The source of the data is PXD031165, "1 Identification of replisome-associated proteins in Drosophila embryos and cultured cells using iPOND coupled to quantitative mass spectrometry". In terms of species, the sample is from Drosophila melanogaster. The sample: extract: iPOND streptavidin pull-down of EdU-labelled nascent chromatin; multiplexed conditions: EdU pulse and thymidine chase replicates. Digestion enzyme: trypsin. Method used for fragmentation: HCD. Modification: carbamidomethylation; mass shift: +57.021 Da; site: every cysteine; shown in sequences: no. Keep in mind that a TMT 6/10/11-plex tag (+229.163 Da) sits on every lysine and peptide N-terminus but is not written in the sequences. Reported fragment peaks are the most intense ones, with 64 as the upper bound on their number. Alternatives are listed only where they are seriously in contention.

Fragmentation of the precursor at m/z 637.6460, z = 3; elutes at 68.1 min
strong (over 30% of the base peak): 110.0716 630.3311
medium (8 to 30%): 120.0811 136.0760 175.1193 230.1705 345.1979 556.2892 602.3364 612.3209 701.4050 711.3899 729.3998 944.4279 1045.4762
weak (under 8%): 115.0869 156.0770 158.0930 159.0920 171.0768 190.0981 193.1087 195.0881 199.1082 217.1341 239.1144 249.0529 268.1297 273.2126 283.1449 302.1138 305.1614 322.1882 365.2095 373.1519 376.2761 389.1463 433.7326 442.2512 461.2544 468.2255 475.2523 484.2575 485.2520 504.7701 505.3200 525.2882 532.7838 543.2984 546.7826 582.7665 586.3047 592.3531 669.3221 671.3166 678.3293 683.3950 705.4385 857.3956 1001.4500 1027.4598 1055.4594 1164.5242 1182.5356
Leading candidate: DPTSVHTSWDAYFR
Match confidence: 99%
Modified residues: only the fixed ones
Formula: C84[13C]4H124N21[15N]O26
Precursor error: +0.0 ppm
Matched intensity: 86%
Labelled peaks: immonium H 110.0716, immonium F 120.0811, immonium Y 136.0760, y1-NH3 158.0930, immonium W 159.0920, y1 175.1193, internal PT 199.1082, whole tag 230.1705, internal HT 239.1144, internal WD 302.1138, y2-NH3 305.1614, y2 322.1882, b1 345.1979, internal WDA 373.1519, internal SWD 389.1463, b6^2 433.7326, b2 442.2512, y3-NH3 468.2255, b7-H2O^2 475.2523, b7^2 484.2575, y3 485.2520, b3-H2O 525.2882, b3 543.2984, y4 556.2892, y9-H2O^2 582.7665, a4 602.3364, b4-H2O 612.3209, b4 630.3311, b10-H2O^2 669.3221, y5 671.3166, b10^2 678.3293, a5 701.4050, b5-H2O 711.3899, b5 729.3998, y6 857.3956, y7 944.4279, y8-H2O 1027.4598, y8 1045.4762, y9-H2O 1164.5242, y9 1182.5356